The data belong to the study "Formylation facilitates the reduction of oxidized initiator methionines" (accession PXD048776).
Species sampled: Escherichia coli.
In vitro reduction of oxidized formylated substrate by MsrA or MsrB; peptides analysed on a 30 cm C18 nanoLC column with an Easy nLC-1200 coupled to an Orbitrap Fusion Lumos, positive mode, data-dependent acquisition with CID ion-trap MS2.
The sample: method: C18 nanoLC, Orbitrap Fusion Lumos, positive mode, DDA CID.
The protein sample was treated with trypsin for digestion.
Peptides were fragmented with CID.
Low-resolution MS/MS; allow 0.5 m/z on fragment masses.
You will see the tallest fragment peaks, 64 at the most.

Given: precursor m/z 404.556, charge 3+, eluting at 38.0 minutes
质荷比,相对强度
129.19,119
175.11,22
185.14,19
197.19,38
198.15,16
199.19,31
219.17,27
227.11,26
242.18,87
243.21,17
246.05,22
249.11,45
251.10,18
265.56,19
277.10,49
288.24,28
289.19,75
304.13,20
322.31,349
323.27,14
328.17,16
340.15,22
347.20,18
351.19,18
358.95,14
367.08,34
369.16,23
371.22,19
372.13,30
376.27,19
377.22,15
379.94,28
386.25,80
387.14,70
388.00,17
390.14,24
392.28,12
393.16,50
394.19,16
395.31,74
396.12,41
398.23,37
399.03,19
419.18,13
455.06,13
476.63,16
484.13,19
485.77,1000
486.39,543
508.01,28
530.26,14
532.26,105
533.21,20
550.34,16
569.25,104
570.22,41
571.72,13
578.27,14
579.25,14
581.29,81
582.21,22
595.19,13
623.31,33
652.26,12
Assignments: 175.11 [y(1)] | 246.05 [y(2)] | 393.16 [y(3)] | 322.31 [y(5)²⁺] | 485.77 [y(8)²⁺] | 242.18 [b(2)] | 569.25 [b(5)] | 394.19 [y(3)+i] | 570.22 [b(5)+i]
Top candidate: IKPDDIHFAR (prob. 99%)
PTMs: none; Elemental formula: C55H86N16O15; Calculated mass: 1210.6459 Da; Intensity explained: 44%; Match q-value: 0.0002; Protein match: Low specificity L-threonine aldolase (ltaE, P58319); Residues: 120-129; Protein's organism: Escherichia coli; Order taken from the database: I1-K2, P3-D5, I6-H7